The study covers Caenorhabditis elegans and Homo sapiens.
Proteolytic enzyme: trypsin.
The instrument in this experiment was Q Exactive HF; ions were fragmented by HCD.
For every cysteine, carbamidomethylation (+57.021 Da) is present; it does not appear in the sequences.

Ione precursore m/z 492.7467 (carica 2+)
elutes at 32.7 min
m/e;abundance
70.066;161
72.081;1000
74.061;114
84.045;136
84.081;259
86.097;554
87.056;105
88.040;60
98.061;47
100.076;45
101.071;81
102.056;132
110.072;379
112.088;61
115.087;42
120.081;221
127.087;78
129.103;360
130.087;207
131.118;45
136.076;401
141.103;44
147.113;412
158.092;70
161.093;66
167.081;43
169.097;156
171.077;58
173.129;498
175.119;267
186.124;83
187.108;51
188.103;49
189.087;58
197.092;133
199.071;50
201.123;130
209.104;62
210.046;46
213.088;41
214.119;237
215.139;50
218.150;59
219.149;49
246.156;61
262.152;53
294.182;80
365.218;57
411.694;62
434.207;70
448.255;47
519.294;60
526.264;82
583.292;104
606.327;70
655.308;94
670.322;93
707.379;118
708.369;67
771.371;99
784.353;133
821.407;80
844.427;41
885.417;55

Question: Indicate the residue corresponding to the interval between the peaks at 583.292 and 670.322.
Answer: Peak-to-peak difference 87.030; matches serine (S), residue mass 87.032.

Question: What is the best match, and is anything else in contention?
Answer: VNTSAM[+15.9949]AFK 99%

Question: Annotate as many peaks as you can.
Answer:
  72.081 V immonium
  74.061 T immonium
  84.081 K-17 immonium
  87.056 N immonium
  120.081 F immonium
  129.103 y1-18
  130.087 y1-17
  147.113 y1
  186.124 a2
  197.092 b2-17
  214.119 b2
  294.182 y2
  365.218 y3
  434.207 y8-18^2+
  448.255 y4-64
  519.294 y5-64
  583.292 y5
  606.327 y6-64
  670.322 y6
  771.371 y7
  885.417 y8

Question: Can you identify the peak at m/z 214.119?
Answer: For m/z 214.119, the assignment is b2: the first 2 residues (VN), charge 1+.

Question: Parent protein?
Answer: CPN-1 (cpn-1, G5EFB5, Caenorhabditis elegans), residues 81 to 89.

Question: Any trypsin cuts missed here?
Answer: The peptide contains none.